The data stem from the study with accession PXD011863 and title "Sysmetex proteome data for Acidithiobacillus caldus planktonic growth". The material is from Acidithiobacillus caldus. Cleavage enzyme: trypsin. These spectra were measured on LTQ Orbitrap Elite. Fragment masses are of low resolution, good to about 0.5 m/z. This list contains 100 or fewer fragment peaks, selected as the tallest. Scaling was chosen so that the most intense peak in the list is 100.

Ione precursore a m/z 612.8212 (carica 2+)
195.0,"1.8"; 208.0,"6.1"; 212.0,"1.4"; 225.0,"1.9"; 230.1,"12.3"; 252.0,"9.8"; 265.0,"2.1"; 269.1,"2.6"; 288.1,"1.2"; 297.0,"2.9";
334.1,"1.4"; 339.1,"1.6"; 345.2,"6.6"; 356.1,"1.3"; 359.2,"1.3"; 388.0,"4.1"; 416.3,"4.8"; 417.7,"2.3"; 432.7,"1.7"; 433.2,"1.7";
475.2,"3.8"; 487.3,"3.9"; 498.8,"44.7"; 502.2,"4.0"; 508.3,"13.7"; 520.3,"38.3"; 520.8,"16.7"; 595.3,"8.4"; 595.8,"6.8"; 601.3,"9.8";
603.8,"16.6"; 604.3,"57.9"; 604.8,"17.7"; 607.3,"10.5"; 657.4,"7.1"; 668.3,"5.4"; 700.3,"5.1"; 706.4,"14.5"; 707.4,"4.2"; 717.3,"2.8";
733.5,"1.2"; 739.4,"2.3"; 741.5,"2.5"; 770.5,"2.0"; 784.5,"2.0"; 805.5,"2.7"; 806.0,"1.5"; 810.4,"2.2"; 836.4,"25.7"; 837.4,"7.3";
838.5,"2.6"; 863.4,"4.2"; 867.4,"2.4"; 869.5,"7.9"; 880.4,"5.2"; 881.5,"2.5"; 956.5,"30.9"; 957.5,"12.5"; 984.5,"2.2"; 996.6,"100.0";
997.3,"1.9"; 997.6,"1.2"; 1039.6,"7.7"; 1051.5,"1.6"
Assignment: GQT(-h2o)SYVVYGLR 90%
Modified residues: dehydration on T3
Share of listed intensity explained: 36%
Stretches of unproven order: G1-Q2, G9-R11
Peak labels: {"y9++": 520.3, "y8": 956.5, "precursor-H2O++": 603.8, "y6": 706.4, "y4": 508.3, "y8 isotope": 957.5, "y5": 607.3, "b3-NH3": 252.0, "b6-NH3": 601.3, "y7": 869.5, "y9": 1039.6, "y3": 345.2, "b8": 880.4, "b7-NH3": 700.3, "b8-NH3": 863.4, "y6 isotope": 707.4, "b5-NH3": 502.2, "b7": 717.3, "b3": 269.1, "b8 isotope": 881.5, "b4-NH3": 339.1}